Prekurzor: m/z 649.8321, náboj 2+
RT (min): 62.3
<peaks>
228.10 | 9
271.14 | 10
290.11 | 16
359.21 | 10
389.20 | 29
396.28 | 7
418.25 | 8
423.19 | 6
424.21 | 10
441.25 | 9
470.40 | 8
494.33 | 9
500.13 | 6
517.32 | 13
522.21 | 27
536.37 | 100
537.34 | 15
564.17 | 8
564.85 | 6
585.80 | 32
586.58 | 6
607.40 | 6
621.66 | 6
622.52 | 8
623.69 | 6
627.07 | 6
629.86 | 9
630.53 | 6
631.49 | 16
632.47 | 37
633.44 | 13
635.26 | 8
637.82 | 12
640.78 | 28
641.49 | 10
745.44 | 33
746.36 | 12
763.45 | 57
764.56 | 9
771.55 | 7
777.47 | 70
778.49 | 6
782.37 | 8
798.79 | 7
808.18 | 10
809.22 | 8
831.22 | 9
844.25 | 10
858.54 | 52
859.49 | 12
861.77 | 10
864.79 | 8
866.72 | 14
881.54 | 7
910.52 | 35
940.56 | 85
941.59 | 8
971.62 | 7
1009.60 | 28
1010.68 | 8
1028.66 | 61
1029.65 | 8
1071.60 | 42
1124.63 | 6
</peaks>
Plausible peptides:
1. GAVMYQIFVDR	confident, 99%
Elemental formula: C59H91N15O16S | Monoisotopic mass: 1297.6489 Da | Backbone bonds with an ion: 8 of 10 | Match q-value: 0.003 | Precursor neutral mass: 1297.650 Da
Peak identities:
- 290.11: y2
- 389.20: y3
- 536.37: y4
- 777.47: y6
- 940.56: y7
- 1071.60: y8
- 585.80: y9 2+
- 228.10: b3
- 359.21: b4
- 522.21: b5
- 763.45: b7
- 910.52: b8
- 1009.60: b9
- 1124.63: b10
- 631.49: y5-H2O
- 745.44: b7-H2O
- 494.33: a5
- 640.78: precursor-H2O 2+
- 537.34: y4 isotope
- 746.36: b7-H2O isotope
- 764.56: b7 isotope
- 778.49: y6 isotope
- 941.59: y7 isotope
- 1010.68: b9 isotope

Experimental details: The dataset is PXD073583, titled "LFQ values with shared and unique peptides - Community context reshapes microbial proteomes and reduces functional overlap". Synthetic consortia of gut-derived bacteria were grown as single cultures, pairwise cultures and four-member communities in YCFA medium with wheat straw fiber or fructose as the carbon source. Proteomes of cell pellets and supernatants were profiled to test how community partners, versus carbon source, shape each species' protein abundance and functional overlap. Conditions of this sample: medium: YCFA medium. Digestion of the proteins employed trypsin. Fragmentation type: CID. Fragments were measured at unit resolution, so match them within 0.5 m/z.